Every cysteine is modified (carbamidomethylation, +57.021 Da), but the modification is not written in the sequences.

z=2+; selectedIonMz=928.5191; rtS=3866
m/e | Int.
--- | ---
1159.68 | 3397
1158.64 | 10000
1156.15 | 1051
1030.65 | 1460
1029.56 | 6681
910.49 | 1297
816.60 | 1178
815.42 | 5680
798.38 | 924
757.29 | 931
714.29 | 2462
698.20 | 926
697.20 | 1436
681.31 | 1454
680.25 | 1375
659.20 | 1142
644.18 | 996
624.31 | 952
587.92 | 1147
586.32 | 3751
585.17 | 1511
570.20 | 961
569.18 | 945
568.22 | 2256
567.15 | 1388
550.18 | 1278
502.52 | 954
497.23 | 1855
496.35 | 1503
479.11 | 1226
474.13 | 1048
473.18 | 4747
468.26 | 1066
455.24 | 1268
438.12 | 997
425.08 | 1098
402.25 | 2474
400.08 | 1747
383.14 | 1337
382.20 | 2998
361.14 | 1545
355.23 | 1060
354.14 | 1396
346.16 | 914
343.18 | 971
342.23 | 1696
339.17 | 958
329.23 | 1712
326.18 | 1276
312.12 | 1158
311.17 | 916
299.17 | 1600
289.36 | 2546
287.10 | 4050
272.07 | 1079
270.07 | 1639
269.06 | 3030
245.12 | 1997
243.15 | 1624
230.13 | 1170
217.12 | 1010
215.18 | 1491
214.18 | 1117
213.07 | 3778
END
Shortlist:
* GQTLNALETLTQLALNR | 0.99
Mods: none
Elemental formula: C79H138N24O27
Theoretical neutral mass: 1855.0163 Da
Intensity explained: 58%
From protein: RNA-binding protein KhpB (khpB, Q01620)
Residues: 107-123
Protein's organism: Bacillus subtilis
Order taken from the database: G1-T3, N5-A6, T9-L10, L15-R17
Fragment annotation: 269.06 [b3-H2O], 272.07 [y2-NH3], 287.10 [b3], 382.20 [b4-H2O], 400.08 [b4], 402.25 [y3], 455.24 [y4-H2O], 473.18 [y4], 474.13 [y4 13C], 497.23 [b5-NH3], 567.15 [b6-H2O], 568.22 [b6-NH3], 569.18 [b6-NH3 13C], 585.17 [b6], 586.32 [y5], 680.25 [b7-H2O], 681.31 [b7-NH3], 714.29 [y6], 798.38 [y7-NH3], 815.42 [y7], 816.60 [y7 13C], 910.49 [y8-H2O or b9-H2O], 1029.56 [y9], 1030.65 [y9 13C], 1158.64 [y10], 1159.68 [y10 13C]

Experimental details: Source species: Bacillus subtilis subsp. subtilis NCIB 3610 = ATCC 6051 = DSM 10. Conditions of this sample: strain: NCIB 3610; material: pellicle biofilm cells; time: 28 h. The proteins had been digested by trypsin. The peptide ions were fragmented by HCD. Fragments were measured at unit resolution, so match them within 0.5 m/z.